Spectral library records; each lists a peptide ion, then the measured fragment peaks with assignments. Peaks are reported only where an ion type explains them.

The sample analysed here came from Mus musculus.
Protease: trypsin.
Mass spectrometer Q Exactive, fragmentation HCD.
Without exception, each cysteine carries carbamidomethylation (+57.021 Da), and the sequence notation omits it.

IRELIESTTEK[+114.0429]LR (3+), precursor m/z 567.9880
175.119	34	y1
253.167	5	b2-NH3
288.202	25	y2
380.718	17	y5++
399.236	17	b3
512.320	66	b4
530.344	48	y3
597.405	7	a5
625.402	72	b5
641.365	15	y4-H2O
659.384	78	y4
726.448	7	a6
754.446	71	b6
760.434	100	y5
823.464	24	b7-H2O
841.478	37	b7
861.477	22	y6
924.518	16	b8-H2O
942.537	6	b8
948.509	42	y7
1077.553	16	y8
Conf.: very strong, 99%

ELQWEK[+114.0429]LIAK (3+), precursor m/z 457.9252
101.071	66	imm(Q)
102.055	24	a1
129.102	75	y1-H2O
130.086	45	y1-NH3
147.112	86	y1
159.091	51	imm(W)
200.140	14	y2-H2O
215.138	68	a2
218.149	100	y2
225.122	40	b2-H2O
243.134	20	b2
331.233	48	y3
343.731	16	y5++
353.180	58	b3-H2O
399.246	16	y6-H2O++
444.318	42	y4
467.256	13	int(EK[+114.0429]L-H2O)
485.274	24	int(EK[+114.0429]L)
501.291	21	y7++
539.259	14	b4-H2O
556.314	22	y8-H2O++
686.455	18	y5
815.490	14	y6
Conf.: very strong, 99%

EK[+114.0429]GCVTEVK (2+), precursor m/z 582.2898
84.081	100	imm(K-NH3)
129.102	35	y1-H2O
130.086	24	y1-NH3
147.113	62	y1
246.181	50	y2
354.176	34	b2-H2O
357.212	9	y3-H2O
372.189	11	b2
375.223	8	y3
476.271	42	y4
573.283	44	precursor-H2O++
575.339	10	y5
735.373	12	y6
792.390	94	y7
Conf.: very strong, 99%

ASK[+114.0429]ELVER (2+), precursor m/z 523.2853
86.097	23	imm(L/I)
131.082	13	a2
159.077	14	b2
175.119	36	y1
304.161	29	y2
330.176	5	int(SK[+114.0429])
383.204	16	b3-H2O
401.213	13	b3
403.228	27	y3
444.250	51	y6++
487.767	38	y7++
514.276	19	precursor-H2O++
516.312	56	y4
627.338	4	y5-H2O
645.356	100	y5
887.488	17	y6
Conf.: very strong, 99%